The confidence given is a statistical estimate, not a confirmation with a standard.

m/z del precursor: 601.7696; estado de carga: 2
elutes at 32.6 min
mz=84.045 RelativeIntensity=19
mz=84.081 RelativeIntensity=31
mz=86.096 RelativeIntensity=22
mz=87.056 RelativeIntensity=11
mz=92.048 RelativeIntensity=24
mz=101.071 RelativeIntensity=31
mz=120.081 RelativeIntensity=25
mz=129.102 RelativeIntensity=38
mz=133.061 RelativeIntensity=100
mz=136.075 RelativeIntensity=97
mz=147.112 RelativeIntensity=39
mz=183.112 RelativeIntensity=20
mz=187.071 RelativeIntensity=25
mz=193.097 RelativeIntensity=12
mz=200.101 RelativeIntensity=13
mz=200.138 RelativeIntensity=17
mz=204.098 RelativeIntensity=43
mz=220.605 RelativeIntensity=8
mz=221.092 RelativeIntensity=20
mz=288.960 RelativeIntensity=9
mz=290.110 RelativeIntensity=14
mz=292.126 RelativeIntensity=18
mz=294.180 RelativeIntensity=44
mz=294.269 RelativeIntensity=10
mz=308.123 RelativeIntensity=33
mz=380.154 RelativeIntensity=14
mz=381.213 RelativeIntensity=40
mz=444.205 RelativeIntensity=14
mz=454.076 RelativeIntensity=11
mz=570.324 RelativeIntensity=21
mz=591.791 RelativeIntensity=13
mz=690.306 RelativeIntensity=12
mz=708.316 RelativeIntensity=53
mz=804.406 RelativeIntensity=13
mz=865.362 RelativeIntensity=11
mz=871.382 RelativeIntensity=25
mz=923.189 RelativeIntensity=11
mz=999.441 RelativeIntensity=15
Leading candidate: KAEDTYYQAN (prob. 0.99)
Mods: none | Share of listed intensity explained: 56% | Observed mass: 1201.525 Da | Cleavage: one end was not made by the enzyme | Order not shown by the fragments: K1-A2, E3-D4, T5-Y6
Peaks accounted for:
- 84.05: imm. E-H2O
- 84.08: imm. K-NH3
- 87.06: imm. N
- 101.07: imm. Q
- 133.06: y1+
- 136.08: imm. Y
- 183.11: b2-NH3+
- 187.07: y2-NH3+
- 200.10: internal QA
- 200.14: b2+
- 204.10: y2+
- 292.13: internal YQ
- 444.21: b4+
- 690.31: b6-H2O+
- 708.32: b6+
- 871.38: b7+
- 999.44: b8+

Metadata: Seawater sequentially filtered (10, 3, 0.2 µm); 0.2 µm filter proteins extracted, TCA precipitated, SDS-PAGE separated into 20 gel slices, in-gel trypsin digestion; label-free LC-MS/MS on Q Exactive. The digestion used trypsin. Tandem mass spectra were obtained on Q Exactive by means of HCD fragmentation.